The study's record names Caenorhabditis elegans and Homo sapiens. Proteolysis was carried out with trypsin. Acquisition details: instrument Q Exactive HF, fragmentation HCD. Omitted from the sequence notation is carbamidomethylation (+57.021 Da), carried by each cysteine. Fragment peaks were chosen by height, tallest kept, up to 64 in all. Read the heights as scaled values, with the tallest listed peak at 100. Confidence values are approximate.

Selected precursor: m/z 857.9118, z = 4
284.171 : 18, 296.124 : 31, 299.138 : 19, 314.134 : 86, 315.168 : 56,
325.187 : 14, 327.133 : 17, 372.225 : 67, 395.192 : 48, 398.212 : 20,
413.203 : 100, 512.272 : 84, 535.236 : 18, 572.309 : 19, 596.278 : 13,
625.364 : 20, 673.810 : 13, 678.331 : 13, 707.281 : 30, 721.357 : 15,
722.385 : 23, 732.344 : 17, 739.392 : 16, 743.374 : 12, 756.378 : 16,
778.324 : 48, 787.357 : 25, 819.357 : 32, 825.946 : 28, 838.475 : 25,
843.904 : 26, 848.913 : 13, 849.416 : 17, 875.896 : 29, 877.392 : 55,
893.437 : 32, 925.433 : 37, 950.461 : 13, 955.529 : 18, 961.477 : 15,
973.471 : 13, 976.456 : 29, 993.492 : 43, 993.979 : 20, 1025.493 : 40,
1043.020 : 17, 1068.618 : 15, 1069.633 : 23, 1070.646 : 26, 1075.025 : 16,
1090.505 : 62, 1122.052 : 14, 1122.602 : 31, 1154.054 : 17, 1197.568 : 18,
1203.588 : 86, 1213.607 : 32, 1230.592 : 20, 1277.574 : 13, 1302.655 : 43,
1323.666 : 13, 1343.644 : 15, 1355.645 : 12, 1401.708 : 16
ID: SQVFSTAADSQSAVSIVIYEGERPM[+15.9949]VM[+15.9949]DNHK (confidence 90%)
Modifications: oxidation on M25 and oxidation on M27
Formula: C145H230N40O52S2
Cleavages seen: 11 of 30
Source protein: Endoplasmic reticulum chaperone BiP homolog (hsp-4, P20163)
Protein positions: 450-480
Order not fixed by the main ion series: S1-V3, F4-A7, A8-Q11, S12-A13, S15-I16, Y19-R23, P24-D28, H30-K31
Marked peaks:
315.168,b3
993.492,y17-CH4SO²⁺
1025.493,y17²⁺
925.433,y15²⁺
893.437,y15-CH4SO²⁺
1213.607,b23²⁺
819.357,y13²⁺
976.456,b10-H2O
875.896,y14²⁺
843.904,y14-CH4SO²⁺
787.357,y13-CH4SO²⁺
398.212,y3
284.171,y2
1043.020,y18-CH4SO²⁺
1154.054,y20²⁺
1075.025,y18²⁺
721.357,b7
596.278,y5-CH4SO
973.471,y16-NH3²⁺